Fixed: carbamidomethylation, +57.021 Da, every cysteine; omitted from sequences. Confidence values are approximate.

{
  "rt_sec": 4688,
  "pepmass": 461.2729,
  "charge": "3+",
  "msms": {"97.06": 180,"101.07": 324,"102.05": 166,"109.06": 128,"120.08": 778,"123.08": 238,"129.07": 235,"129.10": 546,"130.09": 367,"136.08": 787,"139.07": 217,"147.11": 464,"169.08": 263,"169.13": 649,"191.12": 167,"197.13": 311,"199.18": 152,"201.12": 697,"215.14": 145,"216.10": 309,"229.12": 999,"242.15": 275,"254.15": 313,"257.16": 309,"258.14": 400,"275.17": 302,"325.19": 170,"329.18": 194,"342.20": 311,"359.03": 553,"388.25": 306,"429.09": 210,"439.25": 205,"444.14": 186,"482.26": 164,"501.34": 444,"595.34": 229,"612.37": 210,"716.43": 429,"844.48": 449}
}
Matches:
#1 VEIPVGASQLIQK 99%
Theoretical neutral mass: 1380.7977 Da
Precursor error: -0.6 ppm
Observed mass: 1380.797 Da
Residues whose order the peaks leave open: V1-E2, S8-Q9
Fragment ions: Q immonium 101.07 | E immonium 102.05 | int(GA) 129.07 | y1-H2O 129.10 | y1-NH3 130.09 | y1 147.11 | int(PV-CO) 169.13 | int(PV) 197.13 | a2 201.12 | int(SQ) 216.10 | b2 229.12 | int(QL) 242.15 | int(PVG) 254.15 | y2-H2O 257.16 | y2-NH3 258.14 | y2 275.17 | int(PVGA) 325.19 | int(SQL) 329.18 | b3 342.20 | y3 388.25 | b4 439.25 | y4 501.34 | b6 595.34 | y5-NH3 612.37 | y6 716.43 | y8 844.48

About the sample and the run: Enzyme: trypsin. The fragmentation method was HCD, and the measurements were made on Q Exactive.